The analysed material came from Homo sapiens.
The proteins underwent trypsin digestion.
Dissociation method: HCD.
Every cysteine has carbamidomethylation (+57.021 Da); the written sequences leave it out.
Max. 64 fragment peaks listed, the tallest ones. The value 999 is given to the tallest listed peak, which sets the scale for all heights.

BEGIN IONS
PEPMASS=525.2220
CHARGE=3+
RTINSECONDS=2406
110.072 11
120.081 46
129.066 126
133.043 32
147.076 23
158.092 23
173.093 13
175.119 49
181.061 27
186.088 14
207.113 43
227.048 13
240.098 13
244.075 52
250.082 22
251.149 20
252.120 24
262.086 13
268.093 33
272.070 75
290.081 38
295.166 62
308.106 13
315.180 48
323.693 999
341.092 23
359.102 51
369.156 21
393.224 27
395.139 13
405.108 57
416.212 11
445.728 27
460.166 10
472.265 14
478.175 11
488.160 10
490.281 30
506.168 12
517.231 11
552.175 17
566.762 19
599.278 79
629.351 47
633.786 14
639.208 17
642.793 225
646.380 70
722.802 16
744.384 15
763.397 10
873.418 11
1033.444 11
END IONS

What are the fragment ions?
175.119 (y1), 393.224 (y3), 646.380 (y5), 323.693 (y5++), 445.728 (y7++), 599.278 (y9++), 642.793 (y10++), 722.802 (y11++), 290.081 (b2), 158.092 (y1-NH3), 629.351 (y5-NH3), 315.180 (y5-NH3++), 744.384 (y6-NH3), 873.418 (y7-NH3), 1033.444 (y8-NH3), 517.231 (y8-NH3++), 633.786 (y10-H2O++), 272.070 (b2-H2O), 359.102 (b3-H2O), 506.168 (b4-H2O), 262.086 (a2), 308.106 (internal FC), 395.139 (internal CSF), 405.108 (internal CED), 472.265 (internal PRFA), 552.175 (internal FCED), 120.081 (F immonium), 133.043 (C(cam) immonium)

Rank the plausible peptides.
ECSFCEDPRFAR (confidence 99%)

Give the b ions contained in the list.
b2.